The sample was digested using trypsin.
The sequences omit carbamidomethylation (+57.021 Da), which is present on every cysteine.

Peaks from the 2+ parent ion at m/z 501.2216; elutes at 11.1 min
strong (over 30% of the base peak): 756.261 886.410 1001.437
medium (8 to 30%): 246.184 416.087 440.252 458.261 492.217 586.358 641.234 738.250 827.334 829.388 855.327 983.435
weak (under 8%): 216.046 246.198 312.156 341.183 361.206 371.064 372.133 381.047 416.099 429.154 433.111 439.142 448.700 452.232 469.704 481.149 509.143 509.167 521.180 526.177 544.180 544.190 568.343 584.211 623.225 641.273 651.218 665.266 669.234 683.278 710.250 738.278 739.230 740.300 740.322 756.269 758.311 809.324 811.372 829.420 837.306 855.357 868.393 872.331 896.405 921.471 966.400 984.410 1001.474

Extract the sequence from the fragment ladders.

The precursor at m/z 501.2216 with charge 2+ has a neutral mass of 1000.429 Da.

We read the y series from the C-terminus, starting from water plus a proton (19.018):
y2 246.184: +227.166 = a gap that fits K + V (order open)
y3 361.206: +115.022 = D
y4 458.261: +97.055 = P
y5 586.358: +128.097 = K
y6 829.388: +243.030 = Y(+79.97)
y7 886.410: +57.022 = G
The last y ion falls 115.03 short of MH+, which corresponds to D

Stepping through the b ions from the N-terminus, beginning from a proton (1.007):
b 416.087: +415.080 = unidentified residues
b 544.180: +128.093 = K
b 641.234: +97.054 = P
b 756.261: +115.027 = D
b 855.327: +99.066 = V
Remaining mass between the last b ion and MH+ - H2O: 128.10 = K

The peptide comes out as DGY[Phospho]KPDVK, calculated mass 1000.427 Da.

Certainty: 99%
Peak identities: 246.184 [y2]; 361.206 [y3]; 458.261 [y4]; 586.358 [y5]; 829.388 [y6]; 886.410 [y7]; 416.087 [b3]; 544.180 [b4]; 641.234 [b5]; 756.261 [b6]; 855.327 [b7]; 440.252 [y4-H2O]; 568.343 [y5-H2O]; 811.372 [y6-H2O]; 868.393 [y7-H2O]; 526.177 [b4-H2O]; 623.225 [b5-H2O]; 738.250 [b6-H2O]; 739.230 [b6-NH3]; 827.334 [a7]; 452.232 [parent-H3PO4++]; 492.217 [parent-H2O++]; 1001.437 [parent]; 312.156 [internal PDV]; 341.183 [internal KPD]; 372.133 [internal Y[Phospho]K]; 429.154 [internal GY[Phospho]K]; 584.211 [internal Y[Phospho]KPD]